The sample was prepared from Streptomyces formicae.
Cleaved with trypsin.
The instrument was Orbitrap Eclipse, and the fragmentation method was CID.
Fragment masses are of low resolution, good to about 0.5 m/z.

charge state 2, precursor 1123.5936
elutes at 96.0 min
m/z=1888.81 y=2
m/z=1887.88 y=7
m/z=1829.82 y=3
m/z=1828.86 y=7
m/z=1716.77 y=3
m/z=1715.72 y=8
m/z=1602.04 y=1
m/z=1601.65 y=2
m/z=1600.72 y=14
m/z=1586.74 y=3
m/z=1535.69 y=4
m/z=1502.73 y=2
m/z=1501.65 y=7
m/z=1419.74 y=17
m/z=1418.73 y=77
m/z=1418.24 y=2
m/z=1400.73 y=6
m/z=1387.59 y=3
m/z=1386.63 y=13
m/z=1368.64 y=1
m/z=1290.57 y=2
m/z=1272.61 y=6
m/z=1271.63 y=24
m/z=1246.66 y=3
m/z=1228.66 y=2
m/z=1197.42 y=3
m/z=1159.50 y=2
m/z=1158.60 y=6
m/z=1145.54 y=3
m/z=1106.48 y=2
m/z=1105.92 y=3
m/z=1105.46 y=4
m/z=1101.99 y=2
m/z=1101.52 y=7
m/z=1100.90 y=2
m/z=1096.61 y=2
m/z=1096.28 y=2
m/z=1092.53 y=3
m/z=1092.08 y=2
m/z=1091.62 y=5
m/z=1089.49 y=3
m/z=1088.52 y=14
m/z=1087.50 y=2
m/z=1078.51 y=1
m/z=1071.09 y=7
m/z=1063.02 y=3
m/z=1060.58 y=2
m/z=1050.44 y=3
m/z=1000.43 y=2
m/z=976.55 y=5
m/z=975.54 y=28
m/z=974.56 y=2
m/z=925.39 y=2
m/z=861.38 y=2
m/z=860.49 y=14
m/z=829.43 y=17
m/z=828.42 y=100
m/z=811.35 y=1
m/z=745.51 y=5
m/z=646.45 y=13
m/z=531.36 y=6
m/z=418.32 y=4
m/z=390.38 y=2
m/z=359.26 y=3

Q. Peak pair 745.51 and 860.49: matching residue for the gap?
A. It works out to 114.98, which fits aspartate (D) (residue mass 115.03).

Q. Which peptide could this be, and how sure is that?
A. [TMTpro]-LIDVDDLGTGDPAWDLAR, strong

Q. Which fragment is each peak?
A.
y3 359.26
y7 828.42
y9 1000.43
y10 1101.52
y11 1158.60
y12 1271.63
y13 1386.63
y14 1501.65
y15 1600.72
y16 1715.72
y17 1828.86
b1 418.32
b2 531.36
b3 646.45
b4 745.51
b5 860.49
b6 975.54
b7 1088.52
b8 1145.54
b9 1246.66
b11 1418.73
b13 1586.74
b15 1887.88
y7-NH3 811.35
y13-H2O 1368.64
b9-H2O 1228.66
b11-H2O 1400.73
a1 390.38
y7 13C 829.43
b5 13C 861.38
b6 13C 976.55
b7 13C 1089.49
y11 13C 1159.50
y12 13C 1272.61
y13 13C 1387.59
b11 13C 1419.74
y14 13C 1502.73
y15 13C 1601.65
y16 13C 1716.77
y17 13C 1829.82
b15 13C 1888.81

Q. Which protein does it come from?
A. Aminoglycoside phosphotransferase domain-containing protein (KY5_1334c, A0A291Q418), residues 205 to 222.